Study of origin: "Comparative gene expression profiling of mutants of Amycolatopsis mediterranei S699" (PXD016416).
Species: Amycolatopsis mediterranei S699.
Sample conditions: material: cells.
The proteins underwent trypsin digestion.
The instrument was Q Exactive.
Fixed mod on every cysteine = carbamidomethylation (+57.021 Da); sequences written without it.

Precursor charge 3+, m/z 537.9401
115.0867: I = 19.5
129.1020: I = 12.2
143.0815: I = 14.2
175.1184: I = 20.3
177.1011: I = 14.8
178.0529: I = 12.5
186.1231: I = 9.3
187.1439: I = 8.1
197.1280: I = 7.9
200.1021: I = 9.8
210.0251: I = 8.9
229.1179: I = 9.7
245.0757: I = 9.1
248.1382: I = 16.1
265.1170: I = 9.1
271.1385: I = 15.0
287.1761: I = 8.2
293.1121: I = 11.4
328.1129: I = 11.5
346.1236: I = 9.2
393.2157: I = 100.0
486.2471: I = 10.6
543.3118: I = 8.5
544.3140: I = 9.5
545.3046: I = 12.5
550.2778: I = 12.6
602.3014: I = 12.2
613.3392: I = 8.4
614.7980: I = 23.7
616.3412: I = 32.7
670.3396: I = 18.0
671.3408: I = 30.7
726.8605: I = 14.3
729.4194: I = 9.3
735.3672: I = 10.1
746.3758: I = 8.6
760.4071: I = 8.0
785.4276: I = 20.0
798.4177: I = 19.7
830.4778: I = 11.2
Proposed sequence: AAQLEQADPDELRR - 0.99
Mods: none
Molecular formula: C66H110N22O25
Precursor mass error: -1.7 ppm
Bond coverage: 8 of 13
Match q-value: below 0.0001
Source protein: Non-ribosomal peptide synthetase (RAM_31995, A0A9R0P2C7)
Residues: 1656-1669
Neutral mass: 1610.798 Da
Fragment ions:
a2 115.0867
b2 143.0815
y1 175.1184
AQ internal 200.1021
DE internal 245.0757
b3 271.1385
y4++ 287.1761
DPD internal 328.1129
y6++ 393.2157
y8++ 486.2471
y9++ 550.2778
y10++ 614.7980
y11++ 671.3408
y12-NH3++ 726.8605
y12++ 735.3672
y6 785.4276